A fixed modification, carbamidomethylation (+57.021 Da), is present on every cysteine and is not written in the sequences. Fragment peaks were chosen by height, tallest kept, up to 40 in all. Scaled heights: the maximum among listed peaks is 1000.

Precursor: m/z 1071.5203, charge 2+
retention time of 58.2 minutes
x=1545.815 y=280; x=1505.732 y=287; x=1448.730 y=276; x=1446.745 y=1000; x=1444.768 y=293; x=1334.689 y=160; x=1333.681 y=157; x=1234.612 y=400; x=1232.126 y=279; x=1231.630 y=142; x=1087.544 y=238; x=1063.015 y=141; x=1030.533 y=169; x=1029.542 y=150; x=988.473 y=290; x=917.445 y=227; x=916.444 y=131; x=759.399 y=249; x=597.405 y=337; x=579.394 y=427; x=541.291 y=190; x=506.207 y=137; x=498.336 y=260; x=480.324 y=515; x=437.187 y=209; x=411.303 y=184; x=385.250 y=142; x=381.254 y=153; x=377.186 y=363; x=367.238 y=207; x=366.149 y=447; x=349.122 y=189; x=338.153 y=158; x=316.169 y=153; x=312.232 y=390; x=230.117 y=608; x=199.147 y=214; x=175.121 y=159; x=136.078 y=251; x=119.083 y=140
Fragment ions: 175.121: y1, 541.291: y5, 759.399: y7, 988.473: y9, 1087.544: y10, 1234.612: y11, 1333.681: y12, 1505.732: y14, 366.149: b2, 437.187: b3, 506.207: b4-H2O, 338.153: a2, 1063.015: p-NH3^2, 230.117: GTA internal, 377.186: AFGT internal, 136.078: imm(Y), 1334.689: y12 13C
Peptide candidates:
  YW[Oxidation]ASLGDVFVNDAFGTAHR: 0.75
  something unlisted: 0.25

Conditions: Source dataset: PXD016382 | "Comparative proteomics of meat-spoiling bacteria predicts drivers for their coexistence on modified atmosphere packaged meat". Recorded for this sample: material: bacterial cells; medium: meat simulation medium; time: exponential growth phase. Digested with trypsin. Spectra were recorded on Q Exactive HF-X using HCD fragmentation.